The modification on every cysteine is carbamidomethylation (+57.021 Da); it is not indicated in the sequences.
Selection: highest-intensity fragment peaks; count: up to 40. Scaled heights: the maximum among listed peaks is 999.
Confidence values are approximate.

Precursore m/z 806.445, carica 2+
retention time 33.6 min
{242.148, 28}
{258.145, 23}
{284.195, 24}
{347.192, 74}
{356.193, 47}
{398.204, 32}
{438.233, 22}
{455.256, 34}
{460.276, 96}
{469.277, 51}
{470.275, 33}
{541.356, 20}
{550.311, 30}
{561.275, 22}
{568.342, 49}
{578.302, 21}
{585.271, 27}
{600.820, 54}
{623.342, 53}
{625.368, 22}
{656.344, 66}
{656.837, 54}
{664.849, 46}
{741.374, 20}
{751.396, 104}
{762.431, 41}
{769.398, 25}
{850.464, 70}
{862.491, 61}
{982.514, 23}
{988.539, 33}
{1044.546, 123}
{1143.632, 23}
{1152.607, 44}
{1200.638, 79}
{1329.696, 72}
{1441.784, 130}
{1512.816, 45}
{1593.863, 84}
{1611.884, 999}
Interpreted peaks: y3 = 347.192 | y4 = 460.276 | y5 = 623.342 | y7 = 751.396 | y8 = 850.464 | y10 = 1044.546 | y12 = 1200.638 | y12(2+) = 600.820 | y13(2+) = 664.849 | y14 = 1441.784 | y15 = 1512.816 | b3 = 284.195 | b5 = 469.277 | b6 = 568.342 | b7 = 625.368 | b8 = 762.431 | b12 = 1152.607 | y2-18 = 258.145 | y13-17(2+) = 656.344 | p = 1611.884 | int(IQ) = 242.148
Peptide candidates: {"VAIQGVGHVGAYLAEK": "very strong"}
Mods: none
Theoretical neutral mass: 1610.8780 Da
Explained intensity: 76%
Bonds covered: 12 of 15
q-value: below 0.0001
Protein match: Glutamate dehydrogenase/leucine dehydrogenase (CCNA_02164, A0A0H3CBC2)
Position in protein: 175-190
Residues the ladder does not order: G10-A11, A14-K16

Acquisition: The sample was taken from Caulobacter vibrioides NA1000. The proteins underwent trypsin digestion. Analysis was carried out on timsTOF Pro.